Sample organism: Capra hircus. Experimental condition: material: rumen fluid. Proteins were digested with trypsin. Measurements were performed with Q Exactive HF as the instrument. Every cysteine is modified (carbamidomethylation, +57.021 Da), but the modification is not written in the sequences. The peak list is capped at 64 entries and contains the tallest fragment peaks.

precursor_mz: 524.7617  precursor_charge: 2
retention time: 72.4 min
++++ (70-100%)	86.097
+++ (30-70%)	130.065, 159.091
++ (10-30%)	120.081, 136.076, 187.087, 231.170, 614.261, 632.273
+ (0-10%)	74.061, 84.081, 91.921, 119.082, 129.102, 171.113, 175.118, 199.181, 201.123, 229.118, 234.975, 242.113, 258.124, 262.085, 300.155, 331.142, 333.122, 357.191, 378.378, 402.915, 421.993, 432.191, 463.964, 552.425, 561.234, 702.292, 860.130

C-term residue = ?
L/I, leucine or isoleucine.

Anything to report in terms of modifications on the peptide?
No reportable modification.

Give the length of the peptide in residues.
9 residues.

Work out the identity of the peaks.
231.170: y2 | 262.085: b2 | 333.122: b3 | 432.191: b4 | 561.234: b5 | 632.273: b6 | 614.261: b6-H2O | 74.061: a1 | 171.113: internal AV | 201.123: internal VE-CO | 229.118: internal VE | 258.124: internal AW | 300.155: internal AVE | 331.142: internal CAV | 357.191: internal AWV | 86.097: Imm-L/I | 159.091: Imm-W

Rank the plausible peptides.
1. TCAVEAWVL - secure

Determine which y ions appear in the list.
y2.